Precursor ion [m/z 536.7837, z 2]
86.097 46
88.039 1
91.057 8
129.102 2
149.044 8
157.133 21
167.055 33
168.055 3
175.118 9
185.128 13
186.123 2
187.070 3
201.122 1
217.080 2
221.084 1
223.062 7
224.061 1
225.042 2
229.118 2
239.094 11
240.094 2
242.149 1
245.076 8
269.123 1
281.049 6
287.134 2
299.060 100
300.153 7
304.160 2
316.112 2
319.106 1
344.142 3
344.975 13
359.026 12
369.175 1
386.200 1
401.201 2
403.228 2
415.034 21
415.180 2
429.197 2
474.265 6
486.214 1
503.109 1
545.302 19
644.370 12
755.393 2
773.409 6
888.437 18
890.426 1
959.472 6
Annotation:
* 175.118 = y1
* 304.160 = y2
* 403.228 = y3
* 474.265 = y4
* 545.302 = y5
* 644.370 = y6
* 773.409 = y7
* 888.437 = y8
* 959.472 = y9
* 185.128 = b2
* 300.153 = b3
* 429.197 = b4
* 287.134 = y2-NH3
* 386.200 = y3-NH3
* 157.133 = a2
* 401.201 = a4
* 242.149 = int(VAA)
* 316.112 = int(ADE)
* 344.142 = int(DEV)
* 415.180 = int(ADEV)
* 86.097 = imm L/I
* 88.039 = imm D
Suggested sequence: LADEVAAVER - 0.99
Precursor error: -3.0 ppm | Bonds covered: 9 of 9 | Species: Nitrospira moscoviensis | Order not fixed by the main ion series: none

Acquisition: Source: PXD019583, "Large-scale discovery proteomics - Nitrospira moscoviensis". The sample under study is from Nitrospira moscoviensis. Conditions of this sample: run type: fraction series; strain: M-1; genome: NZ_CP011801.1; material: cells; medium: NOB mineral salts medium with nitrite; setting: membrane bioreactor, steady state; extract: soluble protein fraction, high pH reversed-phase fractionated; fraction: high pH fraction 1. Proteins were digested with trypsin. Acquisition instrument: Q Exactive.